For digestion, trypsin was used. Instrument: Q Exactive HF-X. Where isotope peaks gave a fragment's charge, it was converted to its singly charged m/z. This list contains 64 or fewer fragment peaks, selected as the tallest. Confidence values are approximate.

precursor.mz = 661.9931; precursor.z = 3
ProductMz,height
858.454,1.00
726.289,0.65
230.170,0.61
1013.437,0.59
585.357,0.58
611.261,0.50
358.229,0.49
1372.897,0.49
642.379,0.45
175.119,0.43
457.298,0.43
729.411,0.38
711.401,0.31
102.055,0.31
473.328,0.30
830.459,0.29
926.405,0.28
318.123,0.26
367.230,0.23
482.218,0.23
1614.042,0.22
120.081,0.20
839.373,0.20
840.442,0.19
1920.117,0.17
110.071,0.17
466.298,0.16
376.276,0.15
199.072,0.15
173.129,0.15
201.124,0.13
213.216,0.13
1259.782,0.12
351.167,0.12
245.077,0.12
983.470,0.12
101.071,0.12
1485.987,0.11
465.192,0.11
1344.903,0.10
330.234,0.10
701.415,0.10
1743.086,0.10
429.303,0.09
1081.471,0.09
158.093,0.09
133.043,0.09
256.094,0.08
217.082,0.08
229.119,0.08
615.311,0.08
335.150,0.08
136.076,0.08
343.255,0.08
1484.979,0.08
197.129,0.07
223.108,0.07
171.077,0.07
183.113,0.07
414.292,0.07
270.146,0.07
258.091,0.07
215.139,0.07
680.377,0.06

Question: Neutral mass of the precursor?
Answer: 1982.957 Da, where the mass equals 3 times (m/z − 1.00728).

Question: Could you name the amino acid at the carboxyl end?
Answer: R, that is, arginine.

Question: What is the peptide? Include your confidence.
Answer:
1. (tmt)-QVQGSEISSIDEFC(cam)R (confidence 0.99)

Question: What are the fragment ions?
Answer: {"175.119": "y1", "335.150": "y2", "482.218": "y3", "611.261": "y4", "726.289": "y5", "839.373": "y6", "926.405": "y7", "1013.437": "y8", "358.229": "b1", "457.298": "b2", "585.357": "b3", "642.379": "b4", "729.411": "b5", "858.454": "b6", "158.093": "y1-NH3", "318.123": "y2-NH3", "465.192": "y3-NH3", "711.401": "b5-H2O", "840.442": "b6-H2O", "330.234": "a1", "429.303": "a2", "701.415": "a5", "830.459": "a6", "173.129": "internal-IS-CO", "183.113": "internal-IS-H2O", "199.072": "internal-SE-H2O", "201.124": "internal-IS", "217.082": "internal-SE", "229.119": "internal-ID", "245.077": "internal-DE", "101.071": "imm. Q", "102.055": "imm. E", "120.081": "imm. F", "133.043": "imm. C(cam)", "230.170": "intact tag"}